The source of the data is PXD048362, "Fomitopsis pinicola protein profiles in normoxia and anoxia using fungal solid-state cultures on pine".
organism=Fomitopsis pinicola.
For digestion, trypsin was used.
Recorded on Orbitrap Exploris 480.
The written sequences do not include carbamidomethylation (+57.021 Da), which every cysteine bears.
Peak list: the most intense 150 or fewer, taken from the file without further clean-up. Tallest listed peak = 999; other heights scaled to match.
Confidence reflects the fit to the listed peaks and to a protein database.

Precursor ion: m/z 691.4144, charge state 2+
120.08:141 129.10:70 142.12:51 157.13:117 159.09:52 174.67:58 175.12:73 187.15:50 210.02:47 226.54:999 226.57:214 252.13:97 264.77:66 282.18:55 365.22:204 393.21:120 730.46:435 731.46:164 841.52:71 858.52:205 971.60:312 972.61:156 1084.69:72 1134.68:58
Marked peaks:
175.12: y1 +R
730.46: y6
858.52: y7 +Q
971.60: y8 +L
1084.69: y9 +I
393.21: b4-18
282.18: PAI internal
120.08: immonium F
731.46: y6 13C
972.61: y8 13C
Match: EPAILQPFVVLR 90%
Monoisotopic mass: 1380.8129 Da | Precursor error: +1.0 ppm | Bond coverage: 5 of 11 | Precursor neutral mass: 1380.814 Da | Order not fixed by the main ion series: E1-A3, P7-L11